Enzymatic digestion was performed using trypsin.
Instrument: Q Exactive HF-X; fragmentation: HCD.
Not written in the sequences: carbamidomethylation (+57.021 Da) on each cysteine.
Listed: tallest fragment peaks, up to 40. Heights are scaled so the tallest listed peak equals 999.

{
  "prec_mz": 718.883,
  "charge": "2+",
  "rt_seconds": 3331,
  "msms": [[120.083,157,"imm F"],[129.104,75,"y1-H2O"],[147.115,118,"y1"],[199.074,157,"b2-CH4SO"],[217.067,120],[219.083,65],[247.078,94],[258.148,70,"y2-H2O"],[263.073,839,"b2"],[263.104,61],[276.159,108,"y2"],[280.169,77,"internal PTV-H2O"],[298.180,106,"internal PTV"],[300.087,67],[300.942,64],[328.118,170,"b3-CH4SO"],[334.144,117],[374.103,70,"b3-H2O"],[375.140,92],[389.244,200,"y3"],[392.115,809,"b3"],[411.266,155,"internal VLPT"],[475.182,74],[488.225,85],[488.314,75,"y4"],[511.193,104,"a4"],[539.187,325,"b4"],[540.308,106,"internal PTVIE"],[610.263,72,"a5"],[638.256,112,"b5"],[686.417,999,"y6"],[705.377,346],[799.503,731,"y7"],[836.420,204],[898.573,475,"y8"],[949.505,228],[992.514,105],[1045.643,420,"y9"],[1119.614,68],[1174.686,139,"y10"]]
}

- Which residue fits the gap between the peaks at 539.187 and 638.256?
  The separation is 99.069, consistent with valine (V) at residue mass 99.068.

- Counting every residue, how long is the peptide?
  The peptide has 12 residues.

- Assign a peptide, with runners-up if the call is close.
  {"M(ox)DEFVLPTVIEK": "almost certain"}

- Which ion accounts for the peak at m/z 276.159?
  m/z 276.159: y2, the last 2 residues (EK), charge 1+.

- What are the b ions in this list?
  b2, b3, b4 and b5.